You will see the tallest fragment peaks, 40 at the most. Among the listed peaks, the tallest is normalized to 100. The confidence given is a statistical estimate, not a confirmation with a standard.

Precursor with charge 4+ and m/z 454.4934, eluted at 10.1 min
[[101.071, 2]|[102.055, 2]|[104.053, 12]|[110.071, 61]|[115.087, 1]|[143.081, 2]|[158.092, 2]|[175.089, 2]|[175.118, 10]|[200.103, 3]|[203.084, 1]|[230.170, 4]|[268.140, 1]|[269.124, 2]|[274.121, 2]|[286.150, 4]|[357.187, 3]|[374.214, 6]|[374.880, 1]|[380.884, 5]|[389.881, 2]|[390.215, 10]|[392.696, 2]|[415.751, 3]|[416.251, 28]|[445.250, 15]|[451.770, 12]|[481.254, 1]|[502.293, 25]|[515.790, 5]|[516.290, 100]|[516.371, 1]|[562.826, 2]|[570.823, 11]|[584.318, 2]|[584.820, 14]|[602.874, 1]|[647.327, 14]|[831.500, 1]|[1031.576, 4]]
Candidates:
1) (+229.16)-K(+229.16)EDAEHMAAAQR [firm]
Mods: a TMT 6/10/11-plex tag on the N-terminus and a TMT 6/10/11-plex tag on K1 | Calculated mass: 1813.9511 Da | Precursor mass error: -3.6 ppm | Share of listed intensity explained: 84% | Bond coverage: 8 of 11 | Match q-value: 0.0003 | Source protein: ARF guanine nucleotide exchange factor 2 (ARFGEF2, A0A8V0ZYW9)
Fragment matches: 101.071 imm Q | 102.055 imm E | 104.053 imm M | 110.071 imm H | 115.087 internal AA-CO | 143.081 internal AA | 158.092 y1-NH3 | 175.089 internal MA-CO | 175.118 y1 | 200.103 internal AQ | 203.084 internal MA | 230.170 tag ion | 274.121 internal MAA | 286.150 y2-NH3 | 357.187 y3-NH3 | 374.214 y3 | 390.215 b6(3+) | 392.696 y7(2+) | 416.251 b3(2+) | 445.250 y4 | 451.770 b4(2+) | 481.254 b9(3+) | 516.290 y5 | 584.820 b6(2+) | 647.327 y6 | 831.500 b3 | 1031.576 b5

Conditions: Sample: Gallus gallus. Experimental condition: strain: specific-pathogen-free chicken; material: bursa of Fabricius; fraction: 5. Proteolytic enzyme: trypsin. Fragment spectra were generated by HCD and measured on Q Exactive Plus.